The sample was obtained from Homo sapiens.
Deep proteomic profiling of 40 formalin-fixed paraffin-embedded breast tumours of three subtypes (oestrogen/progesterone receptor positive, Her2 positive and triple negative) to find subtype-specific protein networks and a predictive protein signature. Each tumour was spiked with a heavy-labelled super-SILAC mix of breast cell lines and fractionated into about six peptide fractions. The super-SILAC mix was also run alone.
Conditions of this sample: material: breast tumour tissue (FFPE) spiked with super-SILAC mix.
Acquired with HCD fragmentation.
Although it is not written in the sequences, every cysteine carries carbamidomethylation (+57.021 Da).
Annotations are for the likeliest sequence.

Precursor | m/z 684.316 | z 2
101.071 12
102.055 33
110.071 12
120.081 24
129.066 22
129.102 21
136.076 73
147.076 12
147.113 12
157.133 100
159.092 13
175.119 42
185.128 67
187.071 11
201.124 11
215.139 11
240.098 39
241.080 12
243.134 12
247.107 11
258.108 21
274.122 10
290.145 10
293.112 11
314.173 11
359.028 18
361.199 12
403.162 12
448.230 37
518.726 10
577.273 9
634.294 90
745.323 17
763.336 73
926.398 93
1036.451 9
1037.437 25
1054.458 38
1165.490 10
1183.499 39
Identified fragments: 175.119 [y1+]; 361.199 [y2+]; 448.230 [y3+]; 577.273 [y4+]; 634.294 [y5+]; 763.336 [y6+]; 926.398 [y7+]; 1054.458 [y8+]; 1183.499 [y9+]; 185.128 [b2+]; 314.173 [b3+]; 745.323 [y6-H2O+]; 1036.451 [y8-H2O+]; 1037.437 [y8-NH3+]; 518.726 [y8-H2O++]; 1165.490 [y9-H2O+]; 157.133 [a2+]; 187.071 [internal EG]; 215.139 [internal LE-CO]; 240.098 [internal EQ-H2O]; 243.134 [internal LE]; 258.108 [internal EQ]; 293.112 [internal YE]; 403.162 [internal ESW]; 101.071 [imm Q]; 102.055 [imm E]; 136.076 [imm Y]; 159.092 [imm W]
Best candidate: ALEQYEGESWR (almost certain, 99%)
Chemical formula: C60H86N16O21
Bonds covered: 9 of 10
From protein: Endoplasmic reticulum protein SC65 (P3H4, Q92791)
Protein's organism: Homo sapiens
Measured neutral mass: 1366.617 Da
Order taken from the database: A1-L2